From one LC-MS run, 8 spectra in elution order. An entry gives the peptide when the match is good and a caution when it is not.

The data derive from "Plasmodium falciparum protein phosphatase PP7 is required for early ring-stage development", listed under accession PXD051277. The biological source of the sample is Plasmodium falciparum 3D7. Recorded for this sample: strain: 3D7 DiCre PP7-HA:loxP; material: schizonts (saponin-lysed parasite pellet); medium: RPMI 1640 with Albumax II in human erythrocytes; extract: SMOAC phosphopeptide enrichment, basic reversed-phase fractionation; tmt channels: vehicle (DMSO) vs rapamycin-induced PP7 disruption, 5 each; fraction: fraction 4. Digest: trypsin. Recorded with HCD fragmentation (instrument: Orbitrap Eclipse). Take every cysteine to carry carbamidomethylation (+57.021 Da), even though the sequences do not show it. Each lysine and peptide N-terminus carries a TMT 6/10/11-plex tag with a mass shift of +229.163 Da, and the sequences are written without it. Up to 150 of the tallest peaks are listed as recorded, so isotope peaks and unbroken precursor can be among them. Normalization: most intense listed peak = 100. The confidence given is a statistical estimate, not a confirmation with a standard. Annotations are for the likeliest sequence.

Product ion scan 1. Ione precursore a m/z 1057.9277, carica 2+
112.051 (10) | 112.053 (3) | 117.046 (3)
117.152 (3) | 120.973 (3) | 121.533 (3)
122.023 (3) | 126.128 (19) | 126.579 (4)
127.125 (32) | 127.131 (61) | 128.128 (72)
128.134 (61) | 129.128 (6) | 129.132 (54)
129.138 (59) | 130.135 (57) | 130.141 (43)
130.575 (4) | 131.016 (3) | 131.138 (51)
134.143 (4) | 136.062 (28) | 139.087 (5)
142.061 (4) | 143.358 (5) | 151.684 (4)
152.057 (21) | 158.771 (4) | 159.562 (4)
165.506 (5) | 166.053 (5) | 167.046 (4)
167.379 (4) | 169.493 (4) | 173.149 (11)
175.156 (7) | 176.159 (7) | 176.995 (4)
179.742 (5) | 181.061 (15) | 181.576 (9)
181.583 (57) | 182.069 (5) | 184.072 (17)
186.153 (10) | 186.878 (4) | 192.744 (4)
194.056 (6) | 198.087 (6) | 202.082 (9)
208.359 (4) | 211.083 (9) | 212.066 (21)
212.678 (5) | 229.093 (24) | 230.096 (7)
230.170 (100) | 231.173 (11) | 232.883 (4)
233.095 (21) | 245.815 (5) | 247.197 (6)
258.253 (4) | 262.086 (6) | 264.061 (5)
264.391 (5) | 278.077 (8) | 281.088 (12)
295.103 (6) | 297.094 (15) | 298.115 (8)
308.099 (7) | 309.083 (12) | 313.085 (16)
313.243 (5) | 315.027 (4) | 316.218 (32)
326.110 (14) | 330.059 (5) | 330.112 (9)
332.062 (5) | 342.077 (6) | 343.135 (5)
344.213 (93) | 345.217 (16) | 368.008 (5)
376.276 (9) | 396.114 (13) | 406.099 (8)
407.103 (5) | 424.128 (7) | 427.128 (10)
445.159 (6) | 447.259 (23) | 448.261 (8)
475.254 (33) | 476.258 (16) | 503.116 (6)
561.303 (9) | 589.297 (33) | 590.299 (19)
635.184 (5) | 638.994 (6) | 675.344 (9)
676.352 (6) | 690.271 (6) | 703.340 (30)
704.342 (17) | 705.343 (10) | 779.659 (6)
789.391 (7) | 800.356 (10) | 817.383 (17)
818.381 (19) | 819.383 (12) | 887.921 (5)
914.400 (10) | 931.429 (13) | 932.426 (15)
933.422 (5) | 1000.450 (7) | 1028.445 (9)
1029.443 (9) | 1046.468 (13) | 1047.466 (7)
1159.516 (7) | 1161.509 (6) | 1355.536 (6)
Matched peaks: -
Candidate: unidentified
Measured neutral mass: 2113.841 Da

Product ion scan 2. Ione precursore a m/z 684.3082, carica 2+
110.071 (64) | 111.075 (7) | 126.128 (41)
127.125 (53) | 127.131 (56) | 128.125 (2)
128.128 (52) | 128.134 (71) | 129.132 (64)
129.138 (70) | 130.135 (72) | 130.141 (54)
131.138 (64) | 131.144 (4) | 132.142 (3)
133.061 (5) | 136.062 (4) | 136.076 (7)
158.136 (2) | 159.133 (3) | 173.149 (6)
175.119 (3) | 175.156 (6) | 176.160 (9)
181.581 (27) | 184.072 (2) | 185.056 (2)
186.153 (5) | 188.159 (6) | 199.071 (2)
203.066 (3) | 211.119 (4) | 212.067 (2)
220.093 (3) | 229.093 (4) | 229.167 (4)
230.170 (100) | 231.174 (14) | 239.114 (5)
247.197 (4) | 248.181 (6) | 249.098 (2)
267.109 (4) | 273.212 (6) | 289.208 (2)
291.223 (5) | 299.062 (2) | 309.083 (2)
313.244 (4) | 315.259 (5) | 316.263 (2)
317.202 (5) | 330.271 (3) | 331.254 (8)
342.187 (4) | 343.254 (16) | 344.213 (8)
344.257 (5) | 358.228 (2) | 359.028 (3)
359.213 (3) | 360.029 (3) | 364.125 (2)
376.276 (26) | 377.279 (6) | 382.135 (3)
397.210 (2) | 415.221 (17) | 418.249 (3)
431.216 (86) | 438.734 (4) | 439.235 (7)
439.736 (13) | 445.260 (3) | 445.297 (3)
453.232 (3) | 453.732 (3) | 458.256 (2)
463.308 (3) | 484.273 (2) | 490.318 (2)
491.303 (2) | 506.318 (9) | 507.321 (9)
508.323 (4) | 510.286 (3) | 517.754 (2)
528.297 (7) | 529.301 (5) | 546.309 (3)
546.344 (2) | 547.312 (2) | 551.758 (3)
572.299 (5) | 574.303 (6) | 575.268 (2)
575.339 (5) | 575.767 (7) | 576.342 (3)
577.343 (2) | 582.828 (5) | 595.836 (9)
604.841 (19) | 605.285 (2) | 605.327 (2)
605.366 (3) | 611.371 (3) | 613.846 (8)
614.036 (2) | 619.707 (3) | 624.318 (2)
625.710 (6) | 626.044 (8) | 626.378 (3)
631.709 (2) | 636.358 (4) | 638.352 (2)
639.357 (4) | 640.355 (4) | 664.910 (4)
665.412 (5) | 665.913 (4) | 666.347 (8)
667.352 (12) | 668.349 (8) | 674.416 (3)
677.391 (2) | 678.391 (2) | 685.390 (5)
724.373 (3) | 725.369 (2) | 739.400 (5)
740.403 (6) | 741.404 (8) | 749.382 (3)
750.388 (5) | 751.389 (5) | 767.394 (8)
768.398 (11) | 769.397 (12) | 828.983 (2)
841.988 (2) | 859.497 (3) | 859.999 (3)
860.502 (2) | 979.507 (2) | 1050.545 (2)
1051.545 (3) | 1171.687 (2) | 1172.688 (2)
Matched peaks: 133.06 is y(1) +N; 220.09 is y(2) +S; 343.25 is b(1) +L; 506.32 is b(2) +Y; 666.35 is b(3) +C; 767.39 is b(4) +T; 203.07 is y(2)-NH3; 749.38 is b(4)-H2O; 315.26 is a(1); 638.35 is a(3); 739.40 is a(4); 110.07 is imm H; 136.08 is imm Y; 230.17 is cleaved tag; 126.13 is reporter ion; 127.13 is reporter ion; 127.13 is reporter ion; 128.13 is reporter ion; 128.13 is reporter ion; 128.13 is reporter ion; 129.13 is reporter ion; 129.14 is reporter ion; 130.14 is reporter ion; 130.14 is reporter ion; 131.14 is reporter ion; 131.14 is reporter ion; 111.08 is imm H 13C; 132.14 is reporter ion 13C; 231.17 is cleaved tag 13C; 316.26 is a(1) 13C; 344.26 is b(1) 13C
Candidate: LYCTHEDSN (prob. 0.50); alternatively none of these (prob. 0.50)
Measured neutral mass: 1366.602 Da

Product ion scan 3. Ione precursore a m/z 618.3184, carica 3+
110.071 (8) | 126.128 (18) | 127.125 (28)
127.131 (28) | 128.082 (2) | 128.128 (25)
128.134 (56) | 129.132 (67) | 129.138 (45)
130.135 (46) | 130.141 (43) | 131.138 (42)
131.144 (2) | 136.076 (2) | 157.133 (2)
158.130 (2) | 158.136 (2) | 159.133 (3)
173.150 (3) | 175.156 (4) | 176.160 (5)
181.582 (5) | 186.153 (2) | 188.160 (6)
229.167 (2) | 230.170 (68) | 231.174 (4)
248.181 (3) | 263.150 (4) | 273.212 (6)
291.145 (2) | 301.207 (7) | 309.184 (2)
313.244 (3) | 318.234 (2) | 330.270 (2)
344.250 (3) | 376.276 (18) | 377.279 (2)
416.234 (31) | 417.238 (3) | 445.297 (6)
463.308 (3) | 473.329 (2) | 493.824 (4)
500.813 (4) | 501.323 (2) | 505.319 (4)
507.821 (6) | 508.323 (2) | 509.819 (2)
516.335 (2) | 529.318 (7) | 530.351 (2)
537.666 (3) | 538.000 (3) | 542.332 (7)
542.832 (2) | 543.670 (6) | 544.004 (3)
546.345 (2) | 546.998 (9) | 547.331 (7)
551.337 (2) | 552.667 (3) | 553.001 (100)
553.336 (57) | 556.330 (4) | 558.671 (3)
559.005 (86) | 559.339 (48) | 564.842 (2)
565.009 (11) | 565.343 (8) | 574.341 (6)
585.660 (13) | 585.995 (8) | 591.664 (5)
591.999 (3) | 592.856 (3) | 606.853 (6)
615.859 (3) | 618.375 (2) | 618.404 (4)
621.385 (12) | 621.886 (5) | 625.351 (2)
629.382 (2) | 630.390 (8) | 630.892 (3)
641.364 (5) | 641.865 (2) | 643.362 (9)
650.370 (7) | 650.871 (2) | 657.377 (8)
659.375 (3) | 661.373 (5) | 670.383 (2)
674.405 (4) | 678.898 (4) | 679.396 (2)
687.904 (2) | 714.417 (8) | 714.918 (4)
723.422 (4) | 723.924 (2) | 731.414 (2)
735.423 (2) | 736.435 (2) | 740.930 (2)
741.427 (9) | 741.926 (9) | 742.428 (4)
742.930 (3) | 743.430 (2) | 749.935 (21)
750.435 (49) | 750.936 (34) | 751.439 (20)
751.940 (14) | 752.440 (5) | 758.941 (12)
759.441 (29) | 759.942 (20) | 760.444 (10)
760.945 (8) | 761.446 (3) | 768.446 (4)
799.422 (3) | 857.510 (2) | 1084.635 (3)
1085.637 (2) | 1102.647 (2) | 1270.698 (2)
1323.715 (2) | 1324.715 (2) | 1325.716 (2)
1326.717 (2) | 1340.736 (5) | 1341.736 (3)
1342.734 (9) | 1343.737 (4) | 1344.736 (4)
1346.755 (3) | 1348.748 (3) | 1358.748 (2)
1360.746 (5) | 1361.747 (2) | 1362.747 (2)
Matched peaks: 376.28 is y(1) +K; 301.21 is b(1) +A; 416.23 is b(2) +D; 529.32 is b(3) +L; 657.38 is b(4) +Q; 507.82 is b(5)^2 +K; 445.30 is y(2)-H3PO4; 574.34 is y(3)-H3PO4; 542.33 is b(6)-H3PO4^2; 606.85 is b(7)-H3PO4^2; 273.21 is a(1); 501.32 is a(3); 629.38 is a(4); 585.66 is precursor-H3PO4^3; 230.17 is cleaved tag; 126.13 is reporter ion; 127.13 is reporter ion; 127.13 is reporter ion; 128.13 is reporter ion; 128.13 is reporter ion; 129.13 is reporter ion; 129.14 is reporter ion; 130.14 is reporter ion; 130.14 is reporter ion; 131.14 is reporter ion; 131.14 is reporter ion; 231.17 is cleaved tag 13C; 377.28 is y(1) 13C; 417.24 is b(2) 13C; 508.32 is b(5)^2 13C; 542.83 is b(6)-H3PO4^2 13C; 586.00 is precursor-H3PO4^3 13C
Candidate: ADLQKS(+79.97)ES(+79.97)K (prob. 0.95)
Modifications: phosphorylation on S6 and phosphorylation on S8
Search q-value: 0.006
Protein: Histone chaperone domain-containing protein (PF3D7_1140200, Q8IHW3)
Location: 96-104
Measured neutral mass: 1851.933 Da

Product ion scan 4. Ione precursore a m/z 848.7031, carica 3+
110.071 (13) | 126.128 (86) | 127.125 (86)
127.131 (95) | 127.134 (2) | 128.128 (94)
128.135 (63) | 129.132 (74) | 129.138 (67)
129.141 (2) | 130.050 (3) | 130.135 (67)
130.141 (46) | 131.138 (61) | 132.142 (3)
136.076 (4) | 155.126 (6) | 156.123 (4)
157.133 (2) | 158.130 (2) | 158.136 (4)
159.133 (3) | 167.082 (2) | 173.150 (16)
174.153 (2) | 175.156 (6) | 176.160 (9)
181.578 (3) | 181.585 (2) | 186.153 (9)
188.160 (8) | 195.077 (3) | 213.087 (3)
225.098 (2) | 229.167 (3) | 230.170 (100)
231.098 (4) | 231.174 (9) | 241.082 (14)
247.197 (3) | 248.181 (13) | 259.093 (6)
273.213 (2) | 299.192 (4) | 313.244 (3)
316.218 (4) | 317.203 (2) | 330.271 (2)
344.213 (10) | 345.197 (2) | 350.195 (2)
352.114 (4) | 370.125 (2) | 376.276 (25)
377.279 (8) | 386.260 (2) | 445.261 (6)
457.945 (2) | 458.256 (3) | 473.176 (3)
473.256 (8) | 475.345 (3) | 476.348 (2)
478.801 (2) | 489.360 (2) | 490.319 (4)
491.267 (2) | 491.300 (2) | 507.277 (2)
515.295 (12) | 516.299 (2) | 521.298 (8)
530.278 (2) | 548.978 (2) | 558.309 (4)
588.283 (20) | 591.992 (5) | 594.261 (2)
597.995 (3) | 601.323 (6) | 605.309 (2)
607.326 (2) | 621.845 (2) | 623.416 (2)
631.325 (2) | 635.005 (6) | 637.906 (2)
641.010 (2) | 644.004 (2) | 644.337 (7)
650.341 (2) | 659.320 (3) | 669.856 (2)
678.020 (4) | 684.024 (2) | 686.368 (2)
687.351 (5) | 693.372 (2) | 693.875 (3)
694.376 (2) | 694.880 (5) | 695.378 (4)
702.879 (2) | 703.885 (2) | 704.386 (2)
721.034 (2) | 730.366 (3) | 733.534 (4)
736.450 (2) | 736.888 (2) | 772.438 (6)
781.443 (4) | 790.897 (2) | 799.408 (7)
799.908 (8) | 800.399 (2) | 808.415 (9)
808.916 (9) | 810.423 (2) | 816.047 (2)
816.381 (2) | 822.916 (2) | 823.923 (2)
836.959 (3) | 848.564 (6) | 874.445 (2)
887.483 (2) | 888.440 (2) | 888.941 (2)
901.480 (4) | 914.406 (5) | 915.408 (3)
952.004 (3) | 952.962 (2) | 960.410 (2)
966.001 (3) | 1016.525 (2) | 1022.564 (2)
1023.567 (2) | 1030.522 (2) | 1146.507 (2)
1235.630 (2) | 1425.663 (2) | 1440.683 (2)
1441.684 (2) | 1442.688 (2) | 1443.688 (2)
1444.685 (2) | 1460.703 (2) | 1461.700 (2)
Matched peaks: -
Candidate: no confident match
Measured neutral mass: 2543.087 Da

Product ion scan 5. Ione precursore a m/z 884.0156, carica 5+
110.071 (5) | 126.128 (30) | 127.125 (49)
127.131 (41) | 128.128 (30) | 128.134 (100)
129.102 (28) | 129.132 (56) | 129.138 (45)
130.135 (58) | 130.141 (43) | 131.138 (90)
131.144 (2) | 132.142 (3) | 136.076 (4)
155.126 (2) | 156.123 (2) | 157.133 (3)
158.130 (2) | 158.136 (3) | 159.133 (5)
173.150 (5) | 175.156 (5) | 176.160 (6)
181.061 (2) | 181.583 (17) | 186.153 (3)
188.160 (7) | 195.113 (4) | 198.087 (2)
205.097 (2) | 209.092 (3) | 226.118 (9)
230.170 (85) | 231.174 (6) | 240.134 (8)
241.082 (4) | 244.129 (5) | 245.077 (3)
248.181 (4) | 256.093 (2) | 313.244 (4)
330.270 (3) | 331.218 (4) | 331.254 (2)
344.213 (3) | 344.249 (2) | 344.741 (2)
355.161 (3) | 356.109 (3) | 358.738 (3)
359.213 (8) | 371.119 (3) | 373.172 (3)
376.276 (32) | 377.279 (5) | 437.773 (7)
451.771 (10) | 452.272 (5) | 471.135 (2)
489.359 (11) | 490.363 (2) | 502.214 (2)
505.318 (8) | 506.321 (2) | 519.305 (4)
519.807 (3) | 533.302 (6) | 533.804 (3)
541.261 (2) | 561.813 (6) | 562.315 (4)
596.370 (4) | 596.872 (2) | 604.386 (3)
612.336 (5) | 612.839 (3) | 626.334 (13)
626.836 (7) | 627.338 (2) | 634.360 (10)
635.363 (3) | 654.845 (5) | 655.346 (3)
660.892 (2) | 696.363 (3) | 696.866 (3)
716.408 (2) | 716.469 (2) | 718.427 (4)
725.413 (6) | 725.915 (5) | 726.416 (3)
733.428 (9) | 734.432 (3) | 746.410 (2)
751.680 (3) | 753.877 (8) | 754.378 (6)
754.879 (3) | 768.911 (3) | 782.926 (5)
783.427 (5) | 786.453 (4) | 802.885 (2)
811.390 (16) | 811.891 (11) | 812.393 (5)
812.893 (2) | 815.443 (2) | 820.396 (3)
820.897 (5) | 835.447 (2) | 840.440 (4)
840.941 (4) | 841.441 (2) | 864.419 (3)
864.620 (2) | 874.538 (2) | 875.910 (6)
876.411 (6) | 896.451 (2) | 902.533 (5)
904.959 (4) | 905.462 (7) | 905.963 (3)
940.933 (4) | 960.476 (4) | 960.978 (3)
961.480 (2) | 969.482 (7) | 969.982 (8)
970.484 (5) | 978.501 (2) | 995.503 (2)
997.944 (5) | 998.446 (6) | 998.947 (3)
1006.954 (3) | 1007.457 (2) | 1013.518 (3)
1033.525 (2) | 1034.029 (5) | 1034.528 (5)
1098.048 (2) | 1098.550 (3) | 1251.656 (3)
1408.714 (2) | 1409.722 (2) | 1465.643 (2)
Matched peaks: -
Candidate: no confident match
Measured neutral mass: 4415.042 Da

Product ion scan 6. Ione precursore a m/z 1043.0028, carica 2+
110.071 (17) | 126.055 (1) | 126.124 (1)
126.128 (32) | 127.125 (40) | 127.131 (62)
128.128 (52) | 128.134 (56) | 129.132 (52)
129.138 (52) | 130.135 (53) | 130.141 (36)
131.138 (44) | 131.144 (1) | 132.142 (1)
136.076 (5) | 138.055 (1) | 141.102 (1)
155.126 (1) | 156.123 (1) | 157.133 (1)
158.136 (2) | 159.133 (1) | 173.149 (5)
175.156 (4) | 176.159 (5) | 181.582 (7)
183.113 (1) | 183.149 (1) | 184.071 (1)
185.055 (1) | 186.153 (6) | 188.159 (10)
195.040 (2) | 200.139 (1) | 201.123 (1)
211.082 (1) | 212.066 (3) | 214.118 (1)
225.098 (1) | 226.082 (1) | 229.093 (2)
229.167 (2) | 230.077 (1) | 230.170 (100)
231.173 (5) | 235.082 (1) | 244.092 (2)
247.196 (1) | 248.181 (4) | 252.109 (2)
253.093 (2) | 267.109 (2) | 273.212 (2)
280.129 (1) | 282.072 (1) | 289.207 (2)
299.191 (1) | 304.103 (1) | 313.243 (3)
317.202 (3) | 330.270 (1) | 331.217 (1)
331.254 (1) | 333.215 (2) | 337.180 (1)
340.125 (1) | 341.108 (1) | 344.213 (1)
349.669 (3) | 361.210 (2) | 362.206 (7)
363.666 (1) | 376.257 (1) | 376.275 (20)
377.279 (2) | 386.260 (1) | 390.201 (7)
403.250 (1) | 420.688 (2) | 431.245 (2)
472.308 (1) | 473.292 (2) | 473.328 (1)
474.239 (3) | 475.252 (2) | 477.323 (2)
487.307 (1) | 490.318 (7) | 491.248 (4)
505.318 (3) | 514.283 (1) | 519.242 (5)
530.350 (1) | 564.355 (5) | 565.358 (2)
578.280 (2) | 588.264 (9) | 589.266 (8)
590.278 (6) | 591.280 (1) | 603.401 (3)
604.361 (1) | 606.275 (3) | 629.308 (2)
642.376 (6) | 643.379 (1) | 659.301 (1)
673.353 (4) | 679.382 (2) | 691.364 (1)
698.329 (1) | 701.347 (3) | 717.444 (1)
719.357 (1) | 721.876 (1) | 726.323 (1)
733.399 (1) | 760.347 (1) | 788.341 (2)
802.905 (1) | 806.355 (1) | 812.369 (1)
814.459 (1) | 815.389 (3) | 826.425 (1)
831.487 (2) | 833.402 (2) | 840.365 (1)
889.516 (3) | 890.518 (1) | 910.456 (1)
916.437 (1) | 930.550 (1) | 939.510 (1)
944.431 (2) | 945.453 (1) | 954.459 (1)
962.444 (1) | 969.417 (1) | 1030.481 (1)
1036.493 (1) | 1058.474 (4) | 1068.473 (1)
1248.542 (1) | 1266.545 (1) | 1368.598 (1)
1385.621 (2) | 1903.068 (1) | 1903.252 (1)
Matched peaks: -
Candidate: unidentified
Measured neutral mass: 2083.991 Da

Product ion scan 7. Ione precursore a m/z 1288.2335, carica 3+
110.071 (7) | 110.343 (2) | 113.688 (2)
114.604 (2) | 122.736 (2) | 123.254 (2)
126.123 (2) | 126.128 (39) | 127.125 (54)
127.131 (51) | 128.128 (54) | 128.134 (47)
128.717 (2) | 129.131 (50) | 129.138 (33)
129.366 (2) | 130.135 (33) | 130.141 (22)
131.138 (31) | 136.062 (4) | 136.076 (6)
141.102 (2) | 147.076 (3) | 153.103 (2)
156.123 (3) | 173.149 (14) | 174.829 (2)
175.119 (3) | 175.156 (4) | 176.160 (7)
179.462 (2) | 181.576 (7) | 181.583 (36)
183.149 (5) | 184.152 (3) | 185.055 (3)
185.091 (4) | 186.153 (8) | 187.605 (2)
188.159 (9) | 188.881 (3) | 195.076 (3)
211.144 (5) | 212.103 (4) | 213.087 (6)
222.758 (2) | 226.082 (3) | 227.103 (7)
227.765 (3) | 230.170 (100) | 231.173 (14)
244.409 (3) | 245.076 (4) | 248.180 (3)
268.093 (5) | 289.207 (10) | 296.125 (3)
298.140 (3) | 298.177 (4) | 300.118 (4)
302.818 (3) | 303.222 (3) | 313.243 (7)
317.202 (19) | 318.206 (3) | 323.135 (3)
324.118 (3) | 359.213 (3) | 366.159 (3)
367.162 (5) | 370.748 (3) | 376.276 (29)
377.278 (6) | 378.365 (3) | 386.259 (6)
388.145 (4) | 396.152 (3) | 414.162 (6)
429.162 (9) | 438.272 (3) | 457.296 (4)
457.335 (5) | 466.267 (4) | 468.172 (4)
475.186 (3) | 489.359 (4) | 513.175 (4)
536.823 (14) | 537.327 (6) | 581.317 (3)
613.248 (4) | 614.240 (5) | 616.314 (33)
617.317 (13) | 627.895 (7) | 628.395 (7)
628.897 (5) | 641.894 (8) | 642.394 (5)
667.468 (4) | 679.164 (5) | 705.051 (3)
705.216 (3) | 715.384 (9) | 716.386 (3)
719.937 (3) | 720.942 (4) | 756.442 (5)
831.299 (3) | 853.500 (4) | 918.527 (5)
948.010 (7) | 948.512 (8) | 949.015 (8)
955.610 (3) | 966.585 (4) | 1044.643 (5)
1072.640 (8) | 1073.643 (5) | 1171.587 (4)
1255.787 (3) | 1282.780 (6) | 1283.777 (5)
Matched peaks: -
Candidate: unidentified
Measured neutral mass: 3861.679 Da

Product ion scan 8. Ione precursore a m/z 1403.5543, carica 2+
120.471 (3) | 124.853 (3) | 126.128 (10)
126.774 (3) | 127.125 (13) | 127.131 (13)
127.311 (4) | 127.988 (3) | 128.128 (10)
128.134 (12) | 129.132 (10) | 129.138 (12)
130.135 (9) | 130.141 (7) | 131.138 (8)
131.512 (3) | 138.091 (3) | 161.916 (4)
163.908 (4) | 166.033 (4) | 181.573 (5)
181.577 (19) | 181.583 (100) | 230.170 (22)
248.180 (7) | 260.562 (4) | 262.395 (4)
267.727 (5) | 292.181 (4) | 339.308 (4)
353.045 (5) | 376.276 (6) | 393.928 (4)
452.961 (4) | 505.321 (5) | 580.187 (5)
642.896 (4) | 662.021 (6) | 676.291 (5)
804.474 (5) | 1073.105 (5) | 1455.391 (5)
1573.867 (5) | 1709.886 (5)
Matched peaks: -
Candidate: unassigned
Measured neutral mass: 2805.094 Da